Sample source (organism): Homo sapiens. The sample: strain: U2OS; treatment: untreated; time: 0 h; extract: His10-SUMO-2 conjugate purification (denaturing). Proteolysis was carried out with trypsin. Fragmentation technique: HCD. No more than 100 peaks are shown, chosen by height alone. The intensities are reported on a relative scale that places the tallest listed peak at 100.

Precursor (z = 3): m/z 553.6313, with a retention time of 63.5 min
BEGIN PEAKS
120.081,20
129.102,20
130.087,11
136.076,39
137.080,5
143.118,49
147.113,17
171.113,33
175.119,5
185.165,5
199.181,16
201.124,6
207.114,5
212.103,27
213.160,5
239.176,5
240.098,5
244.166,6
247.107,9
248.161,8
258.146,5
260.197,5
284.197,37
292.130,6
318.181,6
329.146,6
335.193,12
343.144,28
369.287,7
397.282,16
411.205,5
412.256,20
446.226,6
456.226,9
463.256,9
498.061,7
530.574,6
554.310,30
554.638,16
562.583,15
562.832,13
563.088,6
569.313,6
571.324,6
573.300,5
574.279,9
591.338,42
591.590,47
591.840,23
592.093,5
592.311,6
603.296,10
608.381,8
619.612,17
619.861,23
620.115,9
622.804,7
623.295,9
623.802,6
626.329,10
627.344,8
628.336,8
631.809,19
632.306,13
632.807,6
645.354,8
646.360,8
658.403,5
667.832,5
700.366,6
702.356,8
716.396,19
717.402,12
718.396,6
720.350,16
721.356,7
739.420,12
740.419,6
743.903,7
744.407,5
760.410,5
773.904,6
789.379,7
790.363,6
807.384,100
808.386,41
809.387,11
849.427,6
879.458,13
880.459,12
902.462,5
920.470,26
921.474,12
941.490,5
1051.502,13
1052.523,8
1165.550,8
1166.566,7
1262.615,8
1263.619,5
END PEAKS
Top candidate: AVLIPNMLSEQQSTK, probability 0.99
Mods: none
Molecular formula: C71H123N19O24S
Theoretical neutral mass: 1657.8709 Da
Error: +0.7 ppm
Explained intensity: 52%
Species: Homo sapiens
Precursor neutral mass: 1657.872 Da
Stretches of unproven order: A1-V2, E10-Q11
Annotated peaks: 807.384 (y7), 143.118 (a2), 808.386 (y7 13C), 284.197 (b3), 171.113 (b2), 343.144 (internal PNM), 212.103 (internal PN), 920.470 (y8), 129.102 (y1-H2O), 631.809 (y11^2), 147.113 (y1), 397.282 (b4), 720.350 (y6), 1051.502 (y9), 632.306 (y11^2 13C), 921.474 (y8 13C), 335.193 (y3), 739.420 (b7), 809.387 (y7 13C2), 130.087 (y1-NH3), 574.279 (y5-NH3), 456.226 (internal IPNM), 623.295 (y11-NH3^2), 463.256 (y4), 1165.550 (y10), 608.381 (b6), 1262.615 (y11), 248.161 (y2), 622.804 (y11-H2O^2), 369.287 (a4), 789.379 (y7-H2O), 721.356 (y6 13C), 790.363 (y7-NH3), 740.419 (b7 13C), 446.226 (y4-NH3), 623.802 (y11-NH3^2 13C), 201.124 (internal LS), 632.807 (y11^2 13C2), 902.462 (y8-H2O), 573.300 (y5-H2O), 213.160 (internal VL), 1263.619 (y11 13C), 185.165 (internal VL-CO)